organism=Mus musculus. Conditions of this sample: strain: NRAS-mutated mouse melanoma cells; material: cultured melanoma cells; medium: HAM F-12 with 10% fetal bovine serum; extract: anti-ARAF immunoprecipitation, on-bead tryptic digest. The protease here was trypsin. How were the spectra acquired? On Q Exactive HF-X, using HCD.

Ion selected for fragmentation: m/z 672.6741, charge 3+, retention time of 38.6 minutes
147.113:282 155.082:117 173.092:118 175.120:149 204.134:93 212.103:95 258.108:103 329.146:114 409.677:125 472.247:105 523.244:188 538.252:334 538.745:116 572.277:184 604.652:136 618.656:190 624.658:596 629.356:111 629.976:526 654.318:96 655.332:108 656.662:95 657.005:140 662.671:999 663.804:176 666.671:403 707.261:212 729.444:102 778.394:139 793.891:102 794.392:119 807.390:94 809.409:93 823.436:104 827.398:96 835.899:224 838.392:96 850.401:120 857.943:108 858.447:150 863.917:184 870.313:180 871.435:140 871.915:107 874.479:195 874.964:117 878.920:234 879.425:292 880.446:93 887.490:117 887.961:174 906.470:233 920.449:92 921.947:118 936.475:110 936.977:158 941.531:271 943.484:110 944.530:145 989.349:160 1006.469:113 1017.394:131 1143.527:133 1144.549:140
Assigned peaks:
y1 +K 147.113
y7 729.444
y9 +PD 941.531
y17^2 887.961
y18^2 +P 936.475
y18^3 624.658
b11^2 538.252
b17^2 850.401
b18^2 +G 878.920
y17-17^2 879.425
b14-18^2 663.804
p-18^3 666.671
y18^2 13C 936.977
Hits:
- GSPGPQGAKEKPDGELLGIK, carrying a calcium ion in place of two protons (+37.947 Da) at an undetermined site (confidence 40%)